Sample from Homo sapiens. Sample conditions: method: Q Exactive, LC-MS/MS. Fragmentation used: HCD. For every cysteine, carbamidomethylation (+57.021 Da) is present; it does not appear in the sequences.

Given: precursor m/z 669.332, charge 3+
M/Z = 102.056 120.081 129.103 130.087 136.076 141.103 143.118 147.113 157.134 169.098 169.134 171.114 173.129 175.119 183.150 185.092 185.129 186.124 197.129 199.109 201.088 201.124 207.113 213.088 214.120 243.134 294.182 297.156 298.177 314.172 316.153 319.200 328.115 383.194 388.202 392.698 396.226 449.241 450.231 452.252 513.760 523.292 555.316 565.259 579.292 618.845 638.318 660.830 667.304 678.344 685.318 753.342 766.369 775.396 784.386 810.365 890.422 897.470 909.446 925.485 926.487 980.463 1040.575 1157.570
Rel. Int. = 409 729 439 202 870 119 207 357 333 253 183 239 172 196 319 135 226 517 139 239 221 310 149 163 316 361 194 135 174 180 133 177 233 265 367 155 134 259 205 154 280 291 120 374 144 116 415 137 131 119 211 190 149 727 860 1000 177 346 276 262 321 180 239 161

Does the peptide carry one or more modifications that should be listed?
Yes, modified as follows: deamidation on N16.

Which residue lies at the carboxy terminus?
K, lysine.

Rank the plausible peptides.
TPGSDVAGVIEAVGDN(+0.98)ASAFK, 0.99

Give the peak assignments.
y1 (147.113); y2 (294.182); y4 (452.252); y5 (523.292); y6 (638.318); y7 (753.342); y8 (810.365); y10 (980.463); b2 (199.109); b8 (685.318); b9 (784.386); b10 (897.470); y1-H2O (129.103); y1-NH3 (130.087); b8-H2O (667.304); b9-H2O (766.369); a2 (171.114); internal IEA (314.172); imm. E (102.056); imm. F (120.081)